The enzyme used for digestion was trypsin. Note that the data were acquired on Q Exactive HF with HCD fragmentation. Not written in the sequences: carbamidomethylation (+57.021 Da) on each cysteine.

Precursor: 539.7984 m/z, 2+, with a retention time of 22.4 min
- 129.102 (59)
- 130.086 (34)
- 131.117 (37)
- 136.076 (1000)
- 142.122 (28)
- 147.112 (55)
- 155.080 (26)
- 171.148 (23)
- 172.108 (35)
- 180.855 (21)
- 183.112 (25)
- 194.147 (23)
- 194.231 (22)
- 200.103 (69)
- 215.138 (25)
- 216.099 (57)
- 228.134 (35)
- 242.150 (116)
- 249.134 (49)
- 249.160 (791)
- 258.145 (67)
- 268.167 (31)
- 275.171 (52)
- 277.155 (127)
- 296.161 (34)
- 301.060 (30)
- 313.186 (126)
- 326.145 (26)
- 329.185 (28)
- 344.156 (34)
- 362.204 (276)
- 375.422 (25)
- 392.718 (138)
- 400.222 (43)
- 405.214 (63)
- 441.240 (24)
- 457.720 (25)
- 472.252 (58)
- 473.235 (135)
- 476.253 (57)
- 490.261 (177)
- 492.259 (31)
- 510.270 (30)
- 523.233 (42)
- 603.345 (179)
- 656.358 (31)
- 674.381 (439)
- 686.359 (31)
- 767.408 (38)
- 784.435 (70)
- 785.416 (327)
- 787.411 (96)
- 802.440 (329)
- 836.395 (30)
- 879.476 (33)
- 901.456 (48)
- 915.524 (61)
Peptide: YLQAIQSQK, 99%
Modified residues: none | Monoisotopic mass: 1077.5819 Da | Precursor mass error: +0.4 ppm | Share of listed intensity explained: 84% | Bond coverage: 8 of 8 | Measured neutral mass: 1077.582 Da
Labelled peaks:
136.076 immonium Y
249.160 a2
674.381 y6
802.440 y7
785.416 y7-NH3
362.204 y3
603.345 y5
490.261 y4
392.718 y7-H2O²⁺
473.235 y4-NH3
277.155 b2
313.186 int. LQA
242.150 int. LQ
784.435 y7-H2O
200.103 int. QA
258.145 y2-NH3
405.214 b3
915.524 y8
129.102 y1-H2O
472.252 y4-H2O
476.253 b4
216.099 int. QS
147.112 y1
275.171 y2
172.108 int. QA-CO
344.156 int. QSQ
130.086 y1-NH3
329.185 y6-NH3²⁺
326.145 int. QSQ-H2O